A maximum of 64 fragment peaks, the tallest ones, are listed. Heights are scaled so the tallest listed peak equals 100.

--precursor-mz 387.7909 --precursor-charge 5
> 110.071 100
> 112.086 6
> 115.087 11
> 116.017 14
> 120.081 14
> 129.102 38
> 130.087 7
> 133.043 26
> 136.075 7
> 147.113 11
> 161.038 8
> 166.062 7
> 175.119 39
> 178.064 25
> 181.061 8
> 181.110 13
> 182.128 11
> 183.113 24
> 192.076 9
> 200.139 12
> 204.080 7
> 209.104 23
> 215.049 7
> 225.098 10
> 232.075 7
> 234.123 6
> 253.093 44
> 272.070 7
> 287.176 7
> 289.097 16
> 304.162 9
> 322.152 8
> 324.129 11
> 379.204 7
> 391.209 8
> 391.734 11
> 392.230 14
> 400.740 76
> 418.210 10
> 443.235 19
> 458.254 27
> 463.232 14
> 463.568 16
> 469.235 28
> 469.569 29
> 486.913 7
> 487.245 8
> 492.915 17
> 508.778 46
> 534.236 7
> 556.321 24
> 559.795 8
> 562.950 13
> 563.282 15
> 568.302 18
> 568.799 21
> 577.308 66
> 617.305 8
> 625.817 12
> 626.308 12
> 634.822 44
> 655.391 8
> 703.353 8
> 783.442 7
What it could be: {"AC[+57.0215]QVAHDHTDQVIRER": "confident"}
Modifications: carbamidomethylation on C2
Chemical formula: C78H127N29O27S
Monoisotopic mass: 1933.9177 Da
Matched intensity: 70%
Order not fixed by the main ion series: A1-C2, Q3-V4, Q11-V12, I13-R14
Assignments: [(110.07, "imm(H)"), (112.09, "imm(R-NH3)"), (133.04, "imm(C(cam))"), (175.12, "y1"), (181.11, "AH-CO internal"), (204.08, "a2"), (209.10, "AH internal"), (225.10, "HD-CO internal"), (232.08, "b2"), (253.09, "HD internal"), (287.18, "y4²⁺"), (289.10, "C[+57.0215]Q internal"), (304.16, "y2"), (324.13, "AHD internal"), (391.73, "y6-H2O²⁺"), (392.23, "y6-NH3²⁺"), (400.74, "y6²⁺"), (443.24, "y3-NH3"), (458.25, "y7²⁺"), (469.24, "y11³⁺"), (469.57, "y11³⁺ isotope"), (492.92, "y12³⁺"), (508.78, "y8²⁺"), (556.32, "y4-NH3"), (568.30, "y9-H2O²⁺"), (568.80, "y9-NH3²⁺"), (577.31, "y9²⁺"), (625.82, "y10-H2O²⁺"), (626.31, "y10-NH3²⁺"), (634.82, "y10²⁺"), (655.39, "y5-NH3"), (703.35, "y11²⁺"), (783.44, "y6-NH3")]

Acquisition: Sample conditions: run type: standard. The data were collected using HCD fragmentation. No biological sample was used; the peptides were synthesised.